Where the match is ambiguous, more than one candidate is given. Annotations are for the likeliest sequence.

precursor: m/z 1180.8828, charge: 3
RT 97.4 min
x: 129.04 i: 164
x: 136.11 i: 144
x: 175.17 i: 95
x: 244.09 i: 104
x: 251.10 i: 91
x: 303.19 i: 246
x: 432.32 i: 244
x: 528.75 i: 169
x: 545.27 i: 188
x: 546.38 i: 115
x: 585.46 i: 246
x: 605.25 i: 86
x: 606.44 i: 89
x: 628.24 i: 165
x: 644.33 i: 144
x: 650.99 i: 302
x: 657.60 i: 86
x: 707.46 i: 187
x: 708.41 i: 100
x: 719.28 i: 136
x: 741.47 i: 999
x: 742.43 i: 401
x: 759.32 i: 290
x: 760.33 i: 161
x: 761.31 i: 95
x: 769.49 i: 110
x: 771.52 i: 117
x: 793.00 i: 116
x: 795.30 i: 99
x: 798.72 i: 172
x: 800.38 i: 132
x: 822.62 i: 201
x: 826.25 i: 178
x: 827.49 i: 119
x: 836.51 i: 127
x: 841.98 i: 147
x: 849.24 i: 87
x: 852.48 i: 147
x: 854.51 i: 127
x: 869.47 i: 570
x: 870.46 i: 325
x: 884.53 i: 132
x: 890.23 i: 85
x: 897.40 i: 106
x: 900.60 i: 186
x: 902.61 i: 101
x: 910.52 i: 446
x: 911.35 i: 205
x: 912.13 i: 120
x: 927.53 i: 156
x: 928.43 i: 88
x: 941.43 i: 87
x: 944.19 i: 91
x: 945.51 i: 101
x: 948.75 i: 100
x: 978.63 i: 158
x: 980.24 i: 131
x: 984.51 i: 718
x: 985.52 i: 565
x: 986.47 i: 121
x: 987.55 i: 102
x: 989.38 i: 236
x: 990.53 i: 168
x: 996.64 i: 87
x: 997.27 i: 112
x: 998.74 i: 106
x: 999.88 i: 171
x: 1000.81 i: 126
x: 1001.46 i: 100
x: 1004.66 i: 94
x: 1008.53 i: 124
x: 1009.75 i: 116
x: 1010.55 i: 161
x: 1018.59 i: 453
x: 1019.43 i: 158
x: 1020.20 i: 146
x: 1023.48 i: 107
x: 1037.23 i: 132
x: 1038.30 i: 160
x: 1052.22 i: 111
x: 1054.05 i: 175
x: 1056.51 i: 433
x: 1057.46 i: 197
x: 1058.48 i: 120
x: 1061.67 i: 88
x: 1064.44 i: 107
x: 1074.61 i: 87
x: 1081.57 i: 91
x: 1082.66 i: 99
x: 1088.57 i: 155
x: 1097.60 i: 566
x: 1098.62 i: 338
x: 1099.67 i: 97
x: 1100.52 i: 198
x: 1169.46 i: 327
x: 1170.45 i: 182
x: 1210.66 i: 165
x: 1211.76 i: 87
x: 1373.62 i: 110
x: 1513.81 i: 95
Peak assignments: y1+ +R = 175.17; y2+ +Q = 303.19; y3+ +E = 432.32; y4+ +L = 545.27; y6+ +PV = 741.47; y7+ +Q = 869.47; y8+ +D = 984.51; y9+ +L = 1097.60; y10+ +L = 1210.66; y11+ +Y = 1373.62; y17++ = 1064.44; y25++ = 1513.81; b7+ = 759.32; b9+ +PA = 927.53; b10+ +E = 1056.51; b11+ +L = 1169.46; b12++ +M = 650.99; b18++ = 1018.59; y7-NH3+ = 852.48; b6+ or y5+ = 644.33; imm(Y) = 136.11; y6+ isotope = 742.43; b7+ isotope = 760.33; y7+ isotope = 870.46; b9+ isotope = 928.43; y8+ isotope = 985.52; b10+ isotope = 1057.46; y9+ isotope = 1098.62; b11+ isotope = 1170.45; y10+ isotope = 1211.76
ID: MPGQTEDPAELMLEN[Deamidated]YDTMYLLDQPVLEQR (prob. 75%); alternatively MPGQTEDPAELMLENYDTMYLLDQPVLEQR at M+1 (prob. 10%)
Source protein: Ribosomal biogenesis protein LAS1L (LAS1L, Q9Y4W2)
Position in protein: 655-684
Neutral mass: 3539.627 Da

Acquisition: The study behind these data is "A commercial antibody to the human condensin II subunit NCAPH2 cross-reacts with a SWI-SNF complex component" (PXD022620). The sample was prepared from Homo sapiens. The sample: extract: on-bead tryptic digest of immunoprecipitate; method: Orbitrap Fusion. The proteins underwent trypsin digestion. Precursor fragmentation: HCD. Fragment m/z values are accurate only to about 0.5.